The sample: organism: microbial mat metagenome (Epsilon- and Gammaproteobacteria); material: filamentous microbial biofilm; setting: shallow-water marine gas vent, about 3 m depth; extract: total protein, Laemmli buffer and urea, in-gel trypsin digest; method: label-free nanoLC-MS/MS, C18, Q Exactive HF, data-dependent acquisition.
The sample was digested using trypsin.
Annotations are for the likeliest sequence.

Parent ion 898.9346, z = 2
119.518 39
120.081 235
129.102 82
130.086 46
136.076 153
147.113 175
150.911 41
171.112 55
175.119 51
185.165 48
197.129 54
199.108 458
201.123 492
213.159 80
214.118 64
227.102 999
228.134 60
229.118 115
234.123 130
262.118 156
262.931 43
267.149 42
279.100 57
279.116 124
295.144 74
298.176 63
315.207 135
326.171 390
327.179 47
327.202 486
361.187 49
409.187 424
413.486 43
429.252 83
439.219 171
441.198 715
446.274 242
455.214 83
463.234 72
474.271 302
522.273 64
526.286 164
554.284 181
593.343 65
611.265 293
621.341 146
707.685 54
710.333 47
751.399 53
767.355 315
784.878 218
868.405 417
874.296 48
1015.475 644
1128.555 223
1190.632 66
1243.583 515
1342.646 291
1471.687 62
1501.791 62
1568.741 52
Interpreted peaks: [(147.11, "y_1 +K"), (439.22, "y_3 +YE"), (611.27, "y_5 +GD"), (710.33, "y_6 +V"), (767.36, "y_7 +G"), (868.41, "y_8 +T"), (1015.48, "y_9 +F"), (1128.56, "y_10 +I"), (1243.58, "y_11 +D"), (1342.65, "y_12 +V"), (1471.69, "y_13 +E"), (1568.74, "y_14 +P"), (784.88, "y_14(2+)"), (229.12, "b_2 +DL"), (326.17, "b_3 +P"), (455.21, "b_4 +E"), (554.28, "b_5 +V"), (129.10, "y_1-H2O"), (130.09, "y_1-NH3"), (201.12, "a_2"), (298.18, "a_3"), (526.29, "a_5"), (199.11, "internal PE-CO"), (214.12, "internal GVG"), (227.10, "internal PE"), (441.20, "internal PEVD"), (120.08, "imm(F)"), (136.08, "imm(Y)")]
Best hit: DLPEVDIFTGVGDYEK
Match confidence: confident, 99%
Calculated mass: 1795.8516 Da
Error: +1.7 ppm
Explained intensity: 69%
Bond coverage: 12 of 15
Neutral mass: 1795.855 Da